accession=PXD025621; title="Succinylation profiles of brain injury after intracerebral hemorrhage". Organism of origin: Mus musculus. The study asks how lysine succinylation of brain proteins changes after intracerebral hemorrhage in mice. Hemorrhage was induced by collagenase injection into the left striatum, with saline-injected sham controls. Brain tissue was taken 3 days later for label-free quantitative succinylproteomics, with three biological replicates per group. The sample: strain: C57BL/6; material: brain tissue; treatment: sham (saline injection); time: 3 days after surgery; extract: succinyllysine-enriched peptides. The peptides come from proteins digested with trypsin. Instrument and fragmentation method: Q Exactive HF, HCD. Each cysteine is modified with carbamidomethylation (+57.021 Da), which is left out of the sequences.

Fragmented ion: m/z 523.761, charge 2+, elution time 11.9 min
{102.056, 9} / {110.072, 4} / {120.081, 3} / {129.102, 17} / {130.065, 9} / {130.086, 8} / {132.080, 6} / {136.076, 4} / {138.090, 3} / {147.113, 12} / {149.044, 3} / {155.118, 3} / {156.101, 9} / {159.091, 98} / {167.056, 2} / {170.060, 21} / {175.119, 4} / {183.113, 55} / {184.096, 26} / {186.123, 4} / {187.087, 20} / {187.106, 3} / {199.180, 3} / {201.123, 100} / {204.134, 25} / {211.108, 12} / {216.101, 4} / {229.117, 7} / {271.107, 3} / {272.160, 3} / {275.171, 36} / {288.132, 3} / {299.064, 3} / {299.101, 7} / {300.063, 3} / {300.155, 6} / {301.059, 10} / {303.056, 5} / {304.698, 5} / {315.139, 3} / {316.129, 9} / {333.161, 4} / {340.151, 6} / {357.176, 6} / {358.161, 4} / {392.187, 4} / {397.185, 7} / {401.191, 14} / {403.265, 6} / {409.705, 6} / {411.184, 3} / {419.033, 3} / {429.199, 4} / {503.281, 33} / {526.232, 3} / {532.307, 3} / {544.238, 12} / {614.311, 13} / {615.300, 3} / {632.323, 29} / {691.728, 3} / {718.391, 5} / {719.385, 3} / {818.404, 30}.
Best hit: EVWEK(+100.02)AGK
Confidence: 0.99
Not ruled out: none close
Calculated mass: 1045.5080 Da
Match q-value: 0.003
Organism: Mus musculus
Order not shown by the fragments: E1-V2
Annotated peaks:
| m/z | ion |
|---|---|
| 102.056 | a1 |
| 129.102 | y1-H2O |
| 130.086 | y1-NH3 |
| 147.113 | y1 |
| 159.091 | W immonium |
| 186.123 | y2-H2O |
| 187.106 | y2-NH3 |
| 201.123 | a2 |
| 204.134 | y2 |
| 211.108 | b2-H2O |
| 229.117 | b2 |
| 272.160 | int(K(+100.02)A-CO) |
| 275.171 | y3 |
| 288.132 | int(WE-CO) |
| 300.155 | int(K(+100.02)A) |
| 316.129 | int(WE) |
| 340.151 | int(EK(+100.02)-H2O) |
| 357.176 | int(K(+100.02)AG) |
| 358.161 | int(EK(+100.02)) |
| 397.185 | b3-H2O |
| 401.191 | y6-NH3²⁺ |
| 409.705 | y6²⁺ |
| 411.184 | int(EK(+100.02)A-H2O) |
| 429.199 | int(EK(+100.02)A) |
| 503.281 | y4 |
| 526.232 | b4-H2O |
| 544.238 | b4 |
| 614.311 | y5-H2O |
| 615.300 | y5-NH3 |
| 632.323 | y5 |
| 818.404 | y6 |